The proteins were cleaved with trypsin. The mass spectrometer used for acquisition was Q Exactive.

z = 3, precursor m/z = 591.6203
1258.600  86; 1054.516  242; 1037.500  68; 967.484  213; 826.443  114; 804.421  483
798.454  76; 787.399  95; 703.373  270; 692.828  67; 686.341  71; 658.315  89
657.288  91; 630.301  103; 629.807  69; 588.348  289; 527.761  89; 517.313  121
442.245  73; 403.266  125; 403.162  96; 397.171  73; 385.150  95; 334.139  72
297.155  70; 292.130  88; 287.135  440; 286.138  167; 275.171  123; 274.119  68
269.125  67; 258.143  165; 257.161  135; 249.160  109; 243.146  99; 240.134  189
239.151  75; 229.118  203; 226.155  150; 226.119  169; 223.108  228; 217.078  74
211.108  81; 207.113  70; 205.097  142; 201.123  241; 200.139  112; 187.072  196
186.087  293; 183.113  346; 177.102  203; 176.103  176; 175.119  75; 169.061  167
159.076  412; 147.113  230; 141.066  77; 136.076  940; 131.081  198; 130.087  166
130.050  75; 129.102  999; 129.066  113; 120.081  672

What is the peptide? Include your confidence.
TGQVEGFSYTDANKQK (high)

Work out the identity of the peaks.
147.113	y1
275.171	y2
403.266	y3
517.313	y4
588.348	y5
703.373	y6
804.421	y7
967.484	y8
1054.516	y9
527.761	y9^2
1258.600	y11
629.807	y11^2
159.076	b2
287.135	b3
129.102	y1-H2O
130.087	y1-NH3
257.161	y2-H2O
258.143	y2-NH3
686.341	y6-NH3
787.399	y7-NH3
141.066	b2-H2O
269.125	b3-H2O
131.081	a2
169.061	internal EG-H2O
177.102	internal GF-CO
186.087	internal GQ
187.072	internal EG
201.123	internal VE-CO
205.097	internal GF
211.108	internal VE-H2O
229.118	internal VE
243.146	internal NK
274.119	internal GFS-H2O
286.138	internal VEG
292.130	internal GFS
334.139	internal EGF
120.081	imm. F
136.076	imm. Y

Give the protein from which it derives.
Cytochrome c (AA0117_g7486, A0A177E083, Alternaria alternata), residues 45 to 60.

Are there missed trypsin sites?
1 left uncut: after K14.

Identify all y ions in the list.
y1, y2, y3, y4, y5, y6, y7, y8, y9 and y11.

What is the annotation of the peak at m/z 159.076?
The ion observed at m/z 159.076 is b2. It represents the first 2 residues (TG), charge 1+.